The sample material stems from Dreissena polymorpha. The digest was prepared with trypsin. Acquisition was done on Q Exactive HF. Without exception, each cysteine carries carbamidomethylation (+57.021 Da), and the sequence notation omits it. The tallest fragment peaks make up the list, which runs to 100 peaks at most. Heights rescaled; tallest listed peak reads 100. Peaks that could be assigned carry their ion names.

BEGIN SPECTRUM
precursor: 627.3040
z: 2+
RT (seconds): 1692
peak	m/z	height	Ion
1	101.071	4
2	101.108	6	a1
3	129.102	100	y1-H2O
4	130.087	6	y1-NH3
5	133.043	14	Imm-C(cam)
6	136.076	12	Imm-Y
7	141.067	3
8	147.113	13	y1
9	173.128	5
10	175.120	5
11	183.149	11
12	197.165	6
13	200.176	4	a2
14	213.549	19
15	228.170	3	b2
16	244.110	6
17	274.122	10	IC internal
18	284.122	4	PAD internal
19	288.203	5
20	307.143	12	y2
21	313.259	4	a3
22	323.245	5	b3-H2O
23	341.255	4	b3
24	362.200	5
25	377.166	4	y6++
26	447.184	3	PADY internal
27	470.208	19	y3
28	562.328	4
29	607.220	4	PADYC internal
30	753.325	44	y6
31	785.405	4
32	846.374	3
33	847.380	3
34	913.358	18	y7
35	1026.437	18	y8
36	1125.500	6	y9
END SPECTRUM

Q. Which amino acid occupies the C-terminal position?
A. K = lysine.

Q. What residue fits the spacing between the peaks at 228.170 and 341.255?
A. They sit 113.085 apart, and that matches leucine or isoleucine (L/I) (residue mass 113.084).

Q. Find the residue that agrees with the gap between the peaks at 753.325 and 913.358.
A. The gap amounts to 160.033; the matching residue is cysteine (C) with carbamidomethylation at residue mass 160.031.

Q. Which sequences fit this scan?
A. KVICPADYCK
Probability correct: 85%
Not ruled out: KVLCPADYCK (confidence 15%)
Mass alone cannot separate the I and L versions.

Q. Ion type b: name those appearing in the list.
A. b2 and b3.

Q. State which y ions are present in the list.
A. y1, y2, y3, y6, y7, y8 and y9.